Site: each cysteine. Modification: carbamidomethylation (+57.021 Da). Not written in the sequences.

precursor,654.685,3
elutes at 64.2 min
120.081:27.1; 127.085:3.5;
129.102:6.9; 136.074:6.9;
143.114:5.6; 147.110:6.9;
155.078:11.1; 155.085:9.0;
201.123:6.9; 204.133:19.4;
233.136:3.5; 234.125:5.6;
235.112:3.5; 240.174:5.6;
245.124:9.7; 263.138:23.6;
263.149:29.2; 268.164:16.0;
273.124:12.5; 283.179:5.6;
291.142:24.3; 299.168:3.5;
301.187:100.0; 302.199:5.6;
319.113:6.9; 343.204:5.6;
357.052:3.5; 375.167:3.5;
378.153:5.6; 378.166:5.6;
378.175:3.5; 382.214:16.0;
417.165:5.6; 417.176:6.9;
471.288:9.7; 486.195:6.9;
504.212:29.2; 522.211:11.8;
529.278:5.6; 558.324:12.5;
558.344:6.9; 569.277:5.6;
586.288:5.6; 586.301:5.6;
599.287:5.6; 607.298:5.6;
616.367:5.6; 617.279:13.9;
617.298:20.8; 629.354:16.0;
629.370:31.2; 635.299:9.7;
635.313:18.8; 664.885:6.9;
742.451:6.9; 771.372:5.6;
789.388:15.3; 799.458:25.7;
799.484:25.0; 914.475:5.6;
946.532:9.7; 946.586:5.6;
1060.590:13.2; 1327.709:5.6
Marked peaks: 147.110 (y1 +K); 204.133 (y2 +G); 301.187 (y3 +P); 471.288 (y5 +GL); 558.324 (y6 +S); 629.354 (y7 +A); 742.451 (y8 +L); 799.458 (y9 +G); 946.532 (y10 +F); 1060.590 (y11 +N); 1327.709 (y14 +PGI); 291.142 (b2 +[+42.0106]-TF); 378.166 (b3 +S); 522.211 (b5 +GS); 635.299 (b6 +I); 789.388 (b8 +PG); 129.102 (y1-H2O); 283.179 (y3-H2O); 273.124 (b2-H2O); 417.176 (b4-H2O); 504.212 (b5-H2O); 617.298 (b6-H2O); 771.372 (b8-H2O); 263.138 (a2); 607.298 (a6); 127.085 (int. PG-CO); 155.078 (int. PG); 201.123 (int. SI); 268.164 (int. IPG); 529.278 (int. PGINF); 586.301 (int. PGINFG); 120.081 (immonium F)
Leading candidate: [+42.0106]-TFSGSIPGINFGLASGLPGK
Reliability: 0.90
Mods: acetylation on the N-terminus; Elemental formula: C90H140N22O27; Observed mass: 1961.033 Da; Stretches of unproven order: T1-F2, G4-S5, P7-G8, G16-L17

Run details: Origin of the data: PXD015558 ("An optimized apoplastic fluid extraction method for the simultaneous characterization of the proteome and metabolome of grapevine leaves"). Sample origin: Vitis vinifera. Recorded for this sample: material: leaf apoplastic fluid; extract: apoplastic proteins, methanol/ammonium acetate precipitated, in-gel trypsin digest. The proteins underwent trypsin digestion. The instrument was TripleTOF 6600.